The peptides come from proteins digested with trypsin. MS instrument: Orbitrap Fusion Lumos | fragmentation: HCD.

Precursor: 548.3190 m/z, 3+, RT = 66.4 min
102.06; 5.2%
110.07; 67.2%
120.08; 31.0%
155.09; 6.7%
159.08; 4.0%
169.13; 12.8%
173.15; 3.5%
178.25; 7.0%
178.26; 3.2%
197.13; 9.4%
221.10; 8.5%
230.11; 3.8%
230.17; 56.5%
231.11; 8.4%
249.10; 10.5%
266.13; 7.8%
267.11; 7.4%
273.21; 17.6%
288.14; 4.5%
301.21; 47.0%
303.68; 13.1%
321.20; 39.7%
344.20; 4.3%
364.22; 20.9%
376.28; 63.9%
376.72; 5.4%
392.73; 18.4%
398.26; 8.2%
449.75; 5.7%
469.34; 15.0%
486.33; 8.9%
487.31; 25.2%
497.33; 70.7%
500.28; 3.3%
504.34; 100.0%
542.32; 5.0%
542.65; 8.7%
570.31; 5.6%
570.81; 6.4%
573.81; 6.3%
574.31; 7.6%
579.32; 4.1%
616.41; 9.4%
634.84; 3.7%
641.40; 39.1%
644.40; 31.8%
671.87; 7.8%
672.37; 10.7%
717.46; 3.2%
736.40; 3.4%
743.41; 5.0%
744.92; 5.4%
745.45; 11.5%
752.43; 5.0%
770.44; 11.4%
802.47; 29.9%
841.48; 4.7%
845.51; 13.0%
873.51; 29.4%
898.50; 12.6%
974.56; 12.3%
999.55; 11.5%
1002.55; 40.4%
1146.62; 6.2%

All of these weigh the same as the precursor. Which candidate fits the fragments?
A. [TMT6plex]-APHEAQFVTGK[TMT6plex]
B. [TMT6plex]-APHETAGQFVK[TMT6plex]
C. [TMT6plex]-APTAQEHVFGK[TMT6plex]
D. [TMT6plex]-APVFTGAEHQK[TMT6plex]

Option D, [TMT6plex]-APVFTGAEHQK[TMT6plex].

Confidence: 99%
Explained peaks: y2 = 504.34, b3 = 497.33, imm. H = 110.07, y1 = 376.28, whole tag = 230.17, b1 = 301.21, b8 = 1002.55, y3^2+ = 321.20, y3 = 641.40, b4 = 644.40, imm. F = 120.08, b6 = 802.47, b7 = 873.51, y2-17 = 487.31, a1 = 273.21, a3 = 469.34, a7 = 845.51, int(PV-28) = 169.13, y6 = 898.50, a8 = 974.56, y7 = 999.55, b5 = 745.45, y4 = 770.44, y10^2+ 13C = 672.37, int(EH-18) = 249.10, int(PV) = 197.13, a4 = 616.41, y2-18 = 486.33, prec-17^3+ = 542.65, b2 = 398.26, y10^2+ = 671.87, int(HQ) = 266.13, y8^2+ 13C = 574.31, int(EH) = 267.11, b9^2+ 13C = 570.81, y8^2+ = 573.81, y8 = 1146.62, y6^2+ = 449.75, b9^2+ = 570.31, y4-18^2+ = 376.72, imm. E = 102.06, prec-18^3+ = 542.32, y4-18 = 752.43, y5 = 841.48, int(PVF) = 344.20, int(TG) = 159.08, int(TGA) = 230.11, y7^2+ = 500.28, a5 = 717.46